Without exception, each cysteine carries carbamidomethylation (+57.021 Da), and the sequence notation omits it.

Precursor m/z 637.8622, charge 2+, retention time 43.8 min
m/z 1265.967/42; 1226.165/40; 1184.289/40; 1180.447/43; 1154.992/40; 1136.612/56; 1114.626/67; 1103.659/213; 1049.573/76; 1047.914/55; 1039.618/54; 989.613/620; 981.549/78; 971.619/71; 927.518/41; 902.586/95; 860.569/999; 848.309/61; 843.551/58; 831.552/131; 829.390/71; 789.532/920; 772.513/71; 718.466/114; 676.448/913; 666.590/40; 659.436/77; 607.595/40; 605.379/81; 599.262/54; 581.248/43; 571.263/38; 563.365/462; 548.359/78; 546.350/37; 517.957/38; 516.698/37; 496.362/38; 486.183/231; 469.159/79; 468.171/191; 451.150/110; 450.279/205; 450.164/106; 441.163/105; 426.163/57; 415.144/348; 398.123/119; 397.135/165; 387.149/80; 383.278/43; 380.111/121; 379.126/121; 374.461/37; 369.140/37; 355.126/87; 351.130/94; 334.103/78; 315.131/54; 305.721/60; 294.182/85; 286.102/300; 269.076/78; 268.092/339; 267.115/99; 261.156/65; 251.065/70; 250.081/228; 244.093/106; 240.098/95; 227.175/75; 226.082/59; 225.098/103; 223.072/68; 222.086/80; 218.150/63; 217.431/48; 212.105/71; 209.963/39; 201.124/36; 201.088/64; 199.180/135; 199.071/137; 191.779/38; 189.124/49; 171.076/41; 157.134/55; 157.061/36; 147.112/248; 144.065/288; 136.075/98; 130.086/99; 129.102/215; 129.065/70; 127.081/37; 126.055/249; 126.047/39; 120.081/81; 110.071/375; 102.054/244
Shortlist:
- (+42.01)-ENEALLLRFK - 0.99
Chemical formula: C58H95N15O17 | Monoisotopic mass: 1273.7030 Da | Mass error: +5.3 ppm | Intensity explained: 63% | Cleavages seen: 9 of 9 | Taxon: Homo sapiens
Explained peaks: 860.569 is y(7), 789.532 is y(6), 676.448 is y(5), 989.613 is y(8), 563.365 is y(4), 415.144 is b(3), 268.092 is b(2)-H2O, 286.102 is b(2), 144.065 is a(1), 147.112 is y(1), 102.054 is imm E, 486.183 is b(4), 129.102 is y(1)-H2O, 1103.659 is y(9), 450.279 is y(3), 468.171 is b(4)-H2O, 397.135 is b(3)-H2O, 199.180 is internal LL-CO, 398.123 is b(3)-NH3, 244.093 is internal NE, 130.086 is y(1)-NH3, 294.182 is y(2), 120.081 is imm F, 387.149 is a(3), 469.159 is b(4)-NH3, 269.076 is b(2)-NH3, 227.175 is internal LL, 772.513 is y(6)-NH3, 201.088 is internal EA, 226.082 is internal NE-H2O, 843.551 is y(7)-NH3, 315.131 is internal NEA, 599.262 is b(5), 581.248 is b(5)-H2O, 383.278 is internal LLR, 496.362 is internal LLLR

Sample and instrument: Biological source: Homo sapiens. Proteins were subjected to digestion with trypsin. Fragmentation was carried out by HCD.